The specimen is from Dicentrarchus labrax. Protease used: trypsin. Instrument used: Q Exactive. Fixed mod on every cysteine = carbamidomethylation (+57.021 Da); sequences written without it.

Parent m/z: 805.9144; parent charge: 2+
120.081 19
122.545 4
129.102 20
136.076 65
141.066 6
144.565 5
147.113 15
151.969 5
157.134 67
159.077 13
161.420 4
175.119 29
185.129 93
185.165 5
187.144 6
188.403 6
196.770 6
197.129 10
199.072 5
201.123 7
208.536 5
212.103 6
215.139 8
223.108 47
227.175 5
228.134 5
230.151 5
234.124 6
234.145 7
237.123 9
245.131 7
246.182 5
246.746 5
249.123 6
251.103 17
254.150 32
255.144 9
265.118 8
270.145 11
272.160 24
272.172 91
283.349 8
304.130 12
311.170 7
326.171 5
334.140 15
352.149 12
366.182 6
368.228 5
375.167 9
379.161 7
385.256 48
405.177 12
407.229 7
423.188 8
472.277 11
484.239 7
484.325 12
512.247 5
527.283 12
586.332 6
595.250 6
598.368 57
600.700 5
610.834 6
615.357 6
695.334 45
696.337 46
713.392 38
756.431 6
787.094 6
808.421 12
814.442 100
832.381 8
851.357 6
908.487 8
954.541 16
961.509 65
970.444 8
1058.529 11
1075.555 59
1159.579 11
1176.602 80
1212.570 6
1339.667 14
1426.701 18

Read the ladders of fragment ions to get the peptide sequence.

The precursor is at m/z 805.9144, its charge is 2+, and its neutral mass is 1609.814 Da.

y ladder as read from the C-terminus, with water plus a proton (19.018) as the base:
y1 175.119: +156.101 = R
y2 272.172: +97.053 = P
y3 385.256: +113.084 = L/I
y4 484.325: +99.069 = V
y5 598.368: +114.043 = N
y6 713.392: +115.024 = a gap consistent with D
y7 814.442: +101.050 = T
y8 961.509: +147.067 = F
y9 1075.555: +114.046 = N
y10 1176.602: +101.047 = T
y12 1426.701: +250.099 = a gap that could be S + Y
From the last y ion to the intact peptide (MH+): 184.12 = a gap that could be A + L/I

b series, N-terminal residue first, counted from a proton (1.007):
b2 185.129: +184.122 = a gap that could be A + L/I
b3 272.160: +87.031 = S

From b 272.160, y 1176.602 and the neutral mass: 163.07 = Y

These singly charged ions give only part of the sequence: {184.122}SYTNFT{115.024}NVLPR. Each L may be isoleucine.

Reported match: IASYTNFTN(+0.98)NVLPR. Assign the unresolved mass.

IA accounts for the 184.122 gap (calc. 184.121).
N(+0.98) accounts for the 115.024 gap (calc. 115.027).
The whole peptide comes to 1609.810 Da, against 1609.814 measured.

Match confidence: almost certain, 98%
Identified fragments:
y7	814.442
b2	185.129
y2	272.172
y10	1176.602
a2	157.134
y8	961.509
imm(Y)	136.076
y9	1075.555
y5	598.368
y3	385.256
internal SY-CO	223.108
y6	713.392
b3-H2O	254.150
y1	175.119
b3	272.160
imm(F)	120.081
y12	1426.701
internal SY	251.103
internal SYT-H2O	334.140
internal AS	159.077
y4	484.325
internal SYT	352.149
y9-NH3	1058.529
y10-NH3	1159.579
y2-NH3	255.144
internal YT-CO	237.123
internal YT	265.118
internal ASYT	423.188
internal YTN	379.161
internal FT	249.123
internal AS-H2O	141.066
y3-NH3	368.228